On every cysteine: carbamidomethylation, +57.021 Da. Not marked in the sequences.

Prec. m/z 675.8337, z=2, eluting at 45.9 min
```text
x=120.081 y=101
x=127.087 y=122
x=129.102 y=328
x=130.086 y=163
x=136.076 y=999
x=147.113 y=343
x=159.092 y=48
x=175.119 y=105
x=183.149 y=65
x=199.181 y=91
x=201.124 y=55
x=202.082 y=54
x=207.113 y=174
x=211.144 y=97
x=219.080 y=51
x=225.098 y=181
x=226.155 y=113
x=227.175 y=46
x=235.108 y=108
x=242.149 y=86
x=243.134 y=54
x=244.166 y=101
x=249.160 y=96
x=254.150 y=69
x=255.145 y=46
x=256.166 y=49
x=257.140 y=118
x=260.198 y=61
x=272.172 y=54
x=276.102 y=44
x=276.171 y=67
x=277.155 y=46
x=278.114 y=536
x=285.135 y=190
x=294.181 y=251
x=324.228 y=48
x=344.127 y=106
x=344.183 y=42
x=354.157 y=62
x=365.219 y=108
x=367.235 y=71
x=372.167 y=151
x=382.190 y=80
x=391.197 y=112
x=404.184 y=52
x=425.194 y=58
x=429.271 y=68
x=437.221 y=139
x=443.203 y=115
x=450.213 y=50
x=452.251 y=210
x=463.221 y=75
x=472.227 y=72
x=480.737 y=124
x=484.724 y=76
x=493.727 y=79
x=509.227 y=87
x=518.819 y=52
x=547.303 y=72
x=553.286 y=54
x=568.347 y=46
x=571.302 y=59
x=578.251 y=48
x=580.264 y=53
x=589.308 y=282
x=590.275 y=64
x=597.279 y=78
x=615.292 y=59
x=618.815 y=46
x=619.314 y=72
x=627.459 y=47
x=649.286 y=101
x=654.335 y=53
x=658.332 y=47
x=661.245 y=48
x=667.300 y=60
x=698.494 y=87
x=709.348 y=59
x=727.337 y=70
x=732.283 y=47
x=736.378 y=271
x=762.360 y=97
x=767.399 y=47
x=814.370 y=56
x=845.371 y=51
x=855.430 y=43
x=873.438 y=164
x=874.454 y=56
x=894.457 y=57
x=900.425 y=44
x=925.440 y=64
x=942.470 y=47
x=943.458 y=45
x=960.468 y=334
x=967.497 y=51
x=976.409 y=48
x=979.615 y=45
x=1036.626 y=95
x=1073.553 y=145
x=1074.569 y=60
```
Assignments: 136.076 = imm Y, 278.114 = b2, 147.113 = y1, 960.468 = y8, 129.102 = y1-H2O, 589.308 = y5, 736.378 = y6, 294.181 = y2, 452.251 = y4, 285.135 = HF internal, 225.098 = SH internal, 873.438 = y7, 130.086 = y1-NH3, 372.167 = SHF internal, 1073.553 = y9, 437.221 = y7²⁺, 480.737 = y8²⁺, 257.140 = HF-CO internal, 443.203 = FHSA internal, 391.197 = b3, 365.219 = y3, 120.081 = imm F, 762.360 = b6, 509.227 = SHFH internal, 493.727 = b8²⁺, 597.279 = b5-H2O, 484.724 = b8-H2O²⁺, 472.227 = y8-NH3²⁺, 276.171 = y2-H2O, 354.157 = SHF-H2O internal, 571.302 = y5-H2O, 615.292 = b5, 201.124 = LS internal, 450.213 = b7²⁺, 277.155 = y2-NH3, 618.815 = y10²⁺, 855.430 = y7-H2O
Suggested sequence: [Carbamyl]-AYLSHFHSAFK - 99%
Modifications: carbamylation on the N-terminus; Monoisotopic mass: 1349.6517 Da; Precursor mass error: +0.9 ppm; Explained intensity: 60%; Backbone bonds with an ion: 10 of 10; Species: Homo sapiens; Stretches of unproven order: none

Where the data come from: The sample material stems from Homo sapiens. Conditions of this sample: clinical group: histologically normal; time: adult; material: monocytes; extract: basic reversed-phase peptide fractionation; method: basic reversed-phase fractionation, LTQ Orbitrap Elite; fraction: 03. Fragmentation by HCD.